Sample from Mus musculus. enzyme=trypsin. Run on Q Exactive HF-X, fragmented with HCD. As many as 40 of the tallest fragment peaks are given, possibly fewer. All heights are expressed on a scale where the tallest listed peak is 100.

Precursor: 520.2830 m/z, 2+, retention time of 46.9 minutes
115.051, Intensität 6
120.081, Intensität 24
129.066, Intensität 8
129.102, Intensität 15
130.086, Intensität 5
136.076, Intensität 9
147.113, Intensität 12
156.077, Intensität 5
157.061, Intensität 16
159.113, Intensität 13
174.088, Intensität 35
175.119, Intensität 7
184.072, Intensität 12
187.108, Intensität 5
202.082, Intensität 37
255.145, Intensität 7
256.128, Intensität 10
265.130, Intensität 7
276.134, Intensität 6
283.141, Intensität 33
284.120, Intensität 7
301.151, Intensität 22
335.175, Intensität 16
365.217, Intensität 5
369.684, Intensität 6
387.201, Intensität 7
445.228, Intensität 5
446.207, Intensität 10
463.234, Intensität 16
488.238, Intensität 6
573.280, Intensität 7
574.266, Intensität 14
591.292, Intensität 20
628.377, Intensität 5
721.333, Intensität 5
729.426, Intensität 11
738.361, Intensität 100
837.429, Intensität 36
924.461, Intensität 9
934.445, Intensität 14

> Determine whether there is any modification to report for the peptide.
No.

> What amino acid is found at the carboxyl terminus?
Arginine, written R.

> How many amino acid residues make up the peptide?
Peptide length = 8 residues.

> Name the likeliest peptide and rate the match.
1. FYTLKPDR (90%)
2. FYTAPTAIR (10%)

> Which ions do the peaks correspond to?
y1 at 175.12; y3 at 387.20; y5 at 628.38; y6 at 729.43; y6^2 at 365.22; a2 at 283.14; imm(F) at 120.08; imm(Y) at 136.08
Apparently also in the isolation window: NSVFQQGMK (2+, m/z 519.76): y1 at 147.11; b2 at 202.08; b3 at 301.15; y3 at 335.18; y4 at 463.23; y5 at 591.29; y6 at 738.36; y7 at 837.43; y8 at 924.46